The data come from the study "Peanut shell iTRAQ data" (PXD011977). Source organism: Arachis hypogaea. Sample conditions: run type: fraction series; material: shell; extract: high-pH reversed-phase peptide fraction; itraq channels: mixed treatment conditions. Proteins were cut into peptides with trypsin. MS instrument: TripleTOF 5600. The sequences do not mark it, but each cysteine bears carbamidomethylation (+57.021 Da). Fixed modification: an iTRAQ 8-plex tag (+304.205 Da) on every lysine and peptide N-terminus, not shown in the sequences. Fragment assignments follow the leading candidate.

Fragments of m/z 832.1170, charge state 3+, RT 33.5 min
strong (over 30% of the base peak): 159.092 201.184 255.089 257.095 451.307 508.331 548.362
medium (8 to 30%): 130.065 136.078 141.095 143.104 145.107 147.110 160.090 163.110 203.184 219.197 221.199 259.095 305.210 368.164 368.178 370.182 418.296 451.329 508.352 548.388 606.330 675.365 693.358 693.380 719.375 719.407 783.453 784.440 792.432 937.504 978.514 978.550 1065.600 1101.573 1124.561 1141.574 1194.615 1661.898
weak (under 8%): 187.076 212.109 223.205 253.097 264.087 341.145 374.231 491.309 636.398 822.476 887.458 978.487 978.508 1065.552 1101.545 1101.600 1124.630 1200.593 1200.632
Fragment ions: y1 +K = 451.307, y2 +P = 548.362, b1 +I = 418.296, b4 +GED = 719.375, b6 +PA = 887.458, b8 +VD = 1101.573, b9 +V = 1200.632, W immonium = 159.092, whole tag = 305.210
Hits:
1. IGEDPAVDVWM(ox)ADNLPK 0.90
Mods: oxidation on M11
Molecular formula: C97[13C]14H176N26[15N]2O34S
Calculated mass: 2493.3035 Da
Mass error: +10.3 ppm
Intensity explained: 18%
Backbone bonds with an ion: 7 of 16
Species: Arachis hypogaea
Order taken from the database: G2-D4, P5-A6, V7-D8, W10-L15